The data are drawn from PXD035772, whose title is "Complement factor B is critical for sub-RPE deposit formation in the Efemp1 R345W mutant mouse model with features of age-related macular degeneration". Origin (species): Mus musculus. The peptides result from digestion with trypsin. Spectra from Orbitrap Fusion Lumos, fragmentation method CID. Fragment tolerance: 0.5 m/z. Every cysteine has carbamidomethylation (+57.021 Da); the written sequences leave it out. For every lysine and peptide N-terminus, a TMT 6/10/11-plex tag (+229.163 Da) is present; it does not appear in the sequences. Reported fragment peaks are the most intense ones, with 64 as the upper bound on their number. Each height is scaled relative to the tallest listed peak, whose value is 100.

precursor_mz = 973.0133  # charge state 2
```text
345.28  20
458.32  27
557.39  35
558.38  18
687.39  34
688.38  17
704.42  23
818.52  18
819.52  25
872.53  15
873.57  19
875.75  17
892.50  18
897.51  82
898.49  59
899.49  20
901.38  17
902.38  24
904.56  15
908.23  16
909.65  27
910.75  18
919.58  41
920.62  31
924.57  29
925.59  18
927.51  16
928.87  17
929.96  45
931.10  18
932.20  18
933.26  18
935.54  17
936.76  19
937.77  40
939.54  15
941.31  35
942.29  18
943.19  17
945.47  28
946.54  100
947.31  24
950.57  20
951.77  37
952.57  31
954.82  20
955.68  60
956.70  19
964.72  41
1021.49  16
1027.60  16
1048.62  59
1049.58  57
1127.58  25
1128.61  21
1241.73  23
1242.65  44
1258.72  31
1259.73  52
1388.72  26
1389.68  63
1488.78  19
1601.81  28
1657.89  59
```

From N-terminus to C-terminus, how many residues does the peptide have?
15 residues long.

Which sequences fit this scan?
- DLVFNTEPLPSVDNR (high, 99%)

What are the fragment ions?
mz,ion
345.28,b_1
458.32,b_2
557.39,b_3
687.39,y_6
688.38,y_6 M+1
704.42,b_4
818.52,b_5
897.51,y_8
898.49,y_8 M+1
902.38,b_6-NH3
919.58,b_6
920.62,b_6 M+1
1048.62,b_7
1127.58,y_10
1241.73,y_11 or b_9-NH3
1258.72,b_9
1388.72,y_12

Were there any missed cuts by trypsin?
No missed cleavages.

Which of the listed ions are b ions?
b1, b2, b3, b4, b5, b6, b7 and b9.

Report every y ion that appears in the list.
y6, y8, y10 and y12.